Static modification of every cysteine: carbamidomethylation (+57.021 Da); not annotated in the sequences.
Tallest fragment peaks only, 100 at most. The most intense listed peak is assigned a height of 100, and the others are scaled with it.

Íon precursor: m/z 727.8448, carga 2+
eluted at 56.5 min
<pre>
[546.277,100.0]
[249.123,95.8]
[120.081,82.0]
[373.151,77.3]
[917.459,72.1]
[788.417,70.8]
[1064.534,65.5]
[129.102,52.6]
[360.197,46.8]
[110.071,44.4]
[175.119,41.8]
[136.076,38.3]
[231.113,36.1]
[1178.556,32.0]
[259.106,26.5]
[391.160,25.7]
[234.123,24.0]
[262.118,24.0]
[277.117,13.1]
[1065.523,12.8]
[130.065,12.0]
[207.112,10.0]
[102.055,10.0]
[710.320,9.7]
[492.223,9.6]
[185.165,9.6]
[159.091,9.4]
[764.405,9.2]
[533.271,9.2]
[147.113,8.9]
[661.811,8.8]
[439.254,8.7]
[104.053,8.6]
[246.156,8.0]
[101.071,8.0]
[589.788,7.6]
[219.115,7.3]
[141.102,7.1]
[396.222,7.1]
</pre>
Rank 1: EFNFEK(+114.04)WNAR
Confidence: 99%
Modified residues: a diglycine remnant of ubiquitin on K6
Molecular formula: C66H91N19O19
Precursor error: +0.8 ppm
Intensity explained: 72%
Backbone bonds with an ion: 8 of 9
From protein: General transcription factor II-I (Gtf2i, Q9ESZ8)
Position in protein: 348-357
Organism: Mus musculus
Measured neutral mass: 1453.675 Da
Fragment assignments: 102.055 a1, 120.081 Imm-F, 159.091 Imm-W, 175.119 y1, 234.123 int FN-CO, 246.156 y2, 249.123 a2, 259.106 b2-H2O, 262.118 int FN, 277.117 b2, 360.197 y3, 373.151 b3-H2O, 391.160 b3, 546.277 y4, 589.788 y8^2+, 788.417 y5, 917.459 y6, 1064.534 y7, 1178.556 y8

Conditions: In terms of species, the sample is from Mus musculus. The sample: material: macrophages; treatment: interleukin-4; extract: K-ε-GG ubiquitin remnant peptide enrichment. Proteins were proteolysed with trypsin. MS instrument: Q Exactive | fragmentation: HCD.